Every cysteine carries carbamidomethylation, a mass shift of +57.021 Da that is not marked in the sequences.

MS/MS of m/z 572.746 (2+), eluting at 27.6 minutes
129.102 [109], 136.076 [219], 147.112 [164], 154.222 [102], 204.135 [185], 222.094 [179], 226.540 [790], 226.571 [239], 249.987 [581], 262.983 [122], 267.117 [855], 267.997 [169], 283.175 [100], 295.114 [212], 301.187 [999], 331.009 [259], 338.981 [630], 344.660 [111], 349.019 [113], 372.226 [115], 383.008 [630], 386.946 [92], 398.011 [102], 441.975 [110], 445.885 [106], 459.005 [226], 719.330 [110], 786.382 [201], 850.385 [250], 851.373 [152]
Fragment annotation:
| m/z | ion |
|---|---|
| 147.11 | y1 |
| 204.14 | y2 |
| 301.19 | y3 |
| 372.23 | y4 |
| 719.33 | y7 |
| 850.39 | y8 |
| 295.11 | b2 |
| 129.10 | y1-H2O |
| 283.18 | y3-H2O |
| 786.38 | y8-CH4SO |
| 267.12 | a2 |
| 136.08 | Y immonium |
Suggested sequence: MYMEM[Oxidation]AAPGK
Estimated probability: 80%
Competing matches: MYM[Oxidation]EMAAPGK, 20%
The fragments leave the site open.
Taxon: Fervidobacterium gondwanense
Observed mass: 1143.477 Da

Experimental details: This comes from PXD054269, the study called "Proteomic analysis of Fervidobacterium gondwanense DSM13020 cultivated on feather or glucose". Species: Fervidobacterium gondwanense DSM 13020. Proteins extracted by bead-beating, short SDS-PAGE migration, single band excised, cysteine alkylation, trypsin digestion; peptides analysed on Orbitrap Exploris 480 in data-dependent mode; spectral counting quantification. Digest: trypsin. Acquisition was done on Orbitrap Exploris 480.